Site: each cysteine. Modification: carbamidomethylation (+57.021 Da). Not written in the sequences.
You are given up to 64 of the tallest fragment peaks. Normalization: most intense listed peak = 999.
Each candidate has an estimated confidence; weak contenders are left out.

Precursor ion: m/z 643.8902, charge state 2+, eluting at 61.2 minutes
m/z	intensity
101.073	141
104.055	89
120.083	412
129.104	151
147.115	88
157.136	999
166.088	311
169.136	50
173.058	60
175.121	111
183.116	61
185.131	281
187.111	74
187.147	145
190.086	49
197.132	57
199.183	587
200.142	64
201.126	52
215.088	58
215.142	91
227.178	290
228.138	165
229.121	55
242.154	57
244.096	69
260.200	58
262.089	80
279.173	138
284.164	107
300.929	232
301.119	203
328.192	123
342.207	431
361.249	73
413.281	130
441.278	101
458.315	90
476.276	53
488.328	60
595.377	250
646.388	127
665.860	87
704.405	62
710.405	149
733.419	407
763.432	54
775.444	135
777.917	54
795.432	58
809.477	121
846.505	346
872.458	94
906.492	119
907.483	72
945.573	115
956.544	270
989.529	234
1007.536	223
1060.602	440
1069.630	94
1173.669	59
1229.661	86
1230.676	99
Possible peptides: {"LLDVLSGLDTLK": "confident"}
Modified residues: none; Elemental formula: C58H103N13O19; Calculated mass: 1285.7493 Da; Precursor error: +12.8 ppm; Intensity explained: 34%; Bonds covered: 9 of 11; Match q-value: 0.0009; From protein: Adenylosuccinate synthetase (purA, A0A1D2LGJ9)
Peaks accounted for: 129.104 (y1-18); 147.115 (y1); 199.183 (a2); 227.178 (b2); 260.200 (y2); 328.192 (int. LDV); 342.207 (b3); 361.249 (y3); 413.281 (a4); 441.278 (b4); 476.276 (y4); 646.388 (y6); 733.419 (y7); 846.505 (y8); 945.573 (y9); 1060.602 (y10)

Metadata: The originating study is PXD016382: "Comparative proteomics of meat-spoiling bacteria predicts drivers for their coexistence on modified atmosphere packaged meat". Proteins were cut into peptides with trypsin. Spectra were acquired by HCD fragmentation; the instrument was Q Exactive HF-X.